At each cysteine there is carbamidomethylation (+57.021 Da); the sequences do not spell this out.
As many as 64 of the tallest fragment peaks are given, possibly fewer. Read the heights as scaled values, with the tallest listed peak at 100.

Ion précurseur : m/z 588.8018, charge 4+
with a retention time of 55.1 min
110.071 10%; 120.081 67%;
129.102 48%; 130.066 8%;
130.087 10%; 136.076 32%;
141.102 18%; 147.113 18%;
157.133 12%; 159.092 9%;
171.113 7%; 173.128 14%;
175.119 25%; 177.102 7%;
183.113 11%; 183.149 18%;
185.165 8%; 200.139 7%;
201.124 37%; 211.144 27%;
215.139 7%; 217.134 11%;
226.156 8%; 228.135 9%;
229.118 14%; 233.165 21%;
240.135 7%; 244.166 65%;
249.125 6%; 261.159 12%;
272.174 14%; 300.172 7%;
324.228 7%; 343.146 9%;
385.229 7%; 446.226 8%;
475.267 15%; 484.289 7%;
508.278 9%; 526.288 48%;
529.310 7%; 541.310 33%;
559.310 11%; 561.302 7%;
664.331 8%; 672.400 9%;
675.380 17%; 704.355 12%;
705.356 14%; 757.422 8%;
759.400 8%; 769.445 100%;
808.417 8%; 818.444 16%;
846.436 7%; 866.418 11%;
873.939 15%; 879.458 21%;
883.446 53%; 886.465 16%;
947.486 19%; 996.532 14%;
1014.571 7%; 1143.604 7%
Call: LFTPFTEMEIEKEEVEKPR
Probability correct: 0.99
Other contenders: nothing close
Mods: none; Elemental formula: C106H166N24O34S; Calculated monoisotopic mass: 2351.1719 Da; Precursor mass error: +2.6 ppm; Share of listed intensity explained: 19%; Bonds covered: 10 of 18; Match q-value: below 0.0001; Source protein: Rab proteins geranylgeranyltransferase component A (CHM, G1T452); Residues: 522-540; Organism: Oryctolagus cuniculus; Precursor neutral mass: 2351.178 Da
Peak annotations: 120.081: imm. F, 175.119: y1, 233.165: a2, 261.159: b2, 272.174: y2, 529.310: y4, 664.331: y16^3+, 757.422: y6, 873.939: y14^2+, 886.465: y7, 1014.571: y8, 1143.604: y9

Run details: Origin (species): Oryctolagus cuniculus. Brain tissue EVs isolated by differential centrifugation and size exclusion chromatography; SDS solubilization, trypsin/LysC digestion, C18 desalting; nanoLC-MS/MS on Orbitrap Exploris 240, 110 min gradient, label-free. Conditions of this sample: material: brain-derived extracellular vesicles. Protein cleavage by trypsin. Instrument of acquisition: Orbitrap Exploris 240.